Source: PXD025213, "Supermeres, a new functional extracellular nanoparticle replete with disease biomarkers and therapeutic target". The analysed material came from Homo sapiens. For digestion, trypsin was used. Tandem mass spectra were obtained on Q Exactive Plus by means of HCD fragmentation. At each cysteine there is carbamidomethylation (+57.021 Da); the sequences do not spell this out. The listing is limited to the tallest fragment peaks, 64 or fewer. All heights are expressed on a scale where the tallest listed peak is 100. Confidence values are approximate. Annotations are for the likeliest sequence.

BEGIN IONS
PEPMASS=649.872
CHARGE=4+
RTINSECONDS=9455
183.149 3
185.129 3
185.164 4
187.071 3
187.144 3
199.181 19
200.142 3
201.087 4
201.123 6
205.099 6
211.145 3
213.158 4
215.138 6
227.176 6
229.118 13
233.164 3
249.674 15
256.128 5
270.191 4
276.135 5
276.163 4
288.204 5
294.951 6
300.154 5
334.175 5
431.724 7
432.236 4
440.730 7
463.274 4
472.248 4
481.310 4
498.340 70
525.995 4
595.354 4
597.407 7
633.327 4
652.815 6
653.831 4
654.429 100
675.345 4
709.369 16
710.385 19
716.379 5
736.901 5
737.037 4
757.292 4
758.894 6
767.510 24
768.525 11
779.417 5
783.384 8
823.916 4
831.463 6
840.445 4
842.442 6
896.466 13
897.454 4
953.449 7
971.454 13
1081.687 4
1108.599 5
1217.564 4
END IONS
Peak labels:
| m/z | ion |
|---|---|
| 183.149 | internal LP-CO |
| 185.129 | internal AL |
| 185.164 | internal IV-CO |
| 187.144 | internal TI-CO |
| 199.181 | internal LL-CO |
| 201.087 | internal EA |
| 201.123 | internal VE-CO |
| 211.145 | internal LP |
| 213.158 | internal IV |
| 215.138 | internal TI |
| 227.176 | internal LL |
| 229.118 | internal VE |
| 249.674 | y4 2+ |
| 270.191 | b2 |
| 288.204 | y2 |
| 300.154 | internal VEA |
| 334.175 | internal IGY |
| 481.310 | y4-NH3 |
| 498.340 | y4 |
| 595.354 | b5 |
| 597.407 | y5 |
| 652.815 | b11 2+ |
| 654.429 | y6 |
| 709.369 | b12 2+ |
| 710.385 | b6 |
| 758.894 | b13 2+ |
| 767.510 | y7 |
| 953.449 | b8-H2O |
| 971.454 | b8 |
Possible sequences:
* IRLPDDCTIGYIVEALLGVPLIR 0.99
Modifications: only the fixed ones
Chemical formula: C118H198N30O33S
Monoisotopic mass: 2595.4458 Da
Share of listed intensity explained: 70%
Backbone bonds with an ion: 12 of 22
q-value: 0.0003
Protein match: Beta-1,3-N-acetylglucosaminyltransferase lunatic fringe (LFNG, Q8NES3)
Location: 285-307
Observed mass: 2595.459 Da
Stretches of unproven order: I1-R2, L3-D5, C7-T8, I9-Y11, E14-L16, P20-L21, I22-R23